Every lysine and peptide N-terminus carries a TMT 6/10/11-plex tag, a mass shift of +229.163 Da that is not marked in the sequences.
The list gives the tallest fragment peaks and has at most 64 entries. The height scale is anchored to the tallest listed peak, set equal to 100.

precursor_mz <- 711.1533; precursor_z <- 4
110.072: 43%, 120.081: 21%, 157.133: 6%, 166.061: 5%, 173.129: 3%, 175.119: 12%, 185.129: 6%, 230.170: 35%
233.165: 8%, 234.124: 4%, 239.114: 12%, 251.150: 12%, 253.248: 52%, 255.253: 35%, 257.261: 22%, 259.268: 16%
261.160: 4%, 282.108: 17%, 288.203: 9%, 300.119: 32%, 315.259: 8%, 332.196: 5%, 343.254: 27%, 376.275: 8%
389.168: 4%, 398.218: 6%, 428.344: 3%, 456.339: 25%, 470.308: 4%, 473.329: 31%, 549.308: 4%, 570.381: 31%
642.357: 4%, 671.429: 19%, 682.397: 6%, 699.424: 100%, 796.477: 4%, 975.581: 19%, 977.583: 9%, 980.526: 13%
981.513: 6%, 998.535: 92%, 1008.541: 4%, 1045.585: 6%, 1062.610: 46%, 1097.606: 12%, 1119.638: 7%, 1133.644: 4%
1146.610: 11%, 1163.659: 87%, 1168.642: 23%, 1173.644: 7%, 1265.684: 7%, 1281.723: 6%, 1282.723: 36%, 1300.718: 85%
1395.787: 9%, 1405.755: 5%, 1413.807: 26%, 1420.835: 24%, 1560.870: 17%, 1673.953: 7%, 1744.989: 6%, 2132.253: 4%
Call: LINEPSDVALFLHTSGTTSRPK
Conf.: secure, 99%
Chemical formula: C121[13C]8H211N31[15N]2O38
Calculated monoisotopic mass: 2840.5802 Da
Precursor mass error: +1.4 ppm
Matched intensity: 76%
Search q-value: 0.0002
Source protein: Oxalate--CoA ligase (KIW84_012863, A0A9D5GWX9)
Protein positions: 164-185
Residues whose order the peaks leave open: S6-D7, G16-R20
Ion assignments:
ion	m/z
y1	376.28
y2	473.33
y7	975.58
y8	1062.61
y9	1163.66
y10	1300.72
y11	1413.81
y12	1560.87
y13	1673.95
y14	1744.99
b1	343.25
b2	456.34
b3	570.38
b4	699.42
b5	796.48
b7	998.54
b8	1097.61
b9	1168.64
b10	1281.72
y8-NH3	1045.59
y11-H2O	1395.79
b4-NH3	682.40
b7-H2O	980.53
b7-NH3	981.51
a1	315.26
a2	428.34
a4	671.43
int. AL-CO	157.13
int. AL	185.13
int. LF-CO	233.17
int. HT	239.11
int. LH	251.15
int. LF	261.16
int. PSD-H2O	282.11
int. PSD	300.12
int. ALF	332.20
int. FLH	398.22
imm. H	110.07
imm. F	120.08
intact tag	230.17

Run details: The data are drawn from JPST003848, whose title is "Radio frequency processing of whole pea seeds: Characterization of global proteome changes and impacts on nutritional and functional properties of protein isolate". Species of origin: Lathyrus oleraceus subsp. oleraceus. Digestion was done with trypsin. Instrument used: Q Exactive.